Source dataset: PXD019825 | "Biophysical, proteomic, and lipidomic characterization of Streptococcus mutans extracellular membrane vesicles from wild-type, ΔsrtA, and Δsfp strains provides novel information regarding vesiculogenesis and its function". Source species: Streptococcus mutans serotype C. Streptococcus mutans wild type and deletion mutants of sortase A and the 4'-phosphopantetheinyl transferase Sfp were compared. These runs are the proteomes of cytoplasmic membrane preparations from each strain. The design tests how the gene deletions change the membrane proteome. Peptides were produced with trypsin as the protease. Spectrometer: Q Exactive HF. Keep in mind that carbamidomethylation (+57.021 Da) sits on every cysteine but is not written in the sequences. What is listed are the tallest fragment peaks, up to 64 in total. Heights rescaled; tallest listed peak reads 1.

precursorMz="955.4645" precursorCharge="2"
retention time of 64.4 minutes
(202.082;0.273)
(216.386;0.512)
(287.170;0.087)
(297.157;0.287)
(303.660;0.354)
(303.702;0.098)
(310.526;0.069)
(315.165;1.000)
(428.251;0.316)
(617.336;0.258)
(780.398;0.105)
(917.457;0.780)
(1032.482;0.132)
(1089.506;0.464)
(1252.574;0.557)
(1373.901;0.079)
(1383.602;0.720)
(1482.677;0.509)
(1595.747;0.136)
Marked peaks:
| m/z | ion |
|---|---|
| 202.082 | b2 |
| 287.170 | a3 |
| 297.157 | b3-H2O |
| 315.165 | b3 |
| 428.251 | b4 |
| 617.336 | y6 |
| 780.398 | y7 |
| 917.457 | y8 |
| 1032.482 | y9 |
| 1089.506 | y10 |
| 1252.574 | y11 |
| 1383.602 | y12 |
| 1482.677 | y13 |
| 1595.747 | y14 |
Suggested sequence: NSIIVMYGDHYGIANSR [0.99]
Molecular formula: C83H128N24O26S
Mass error: -0.4 ppm
Intensity explained: 83%
Bond coverage: 10 of 16
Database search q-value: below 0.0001
Neutral mass: 1908.914 Da
Order not shown by the fragments: N1-S2, G12-R17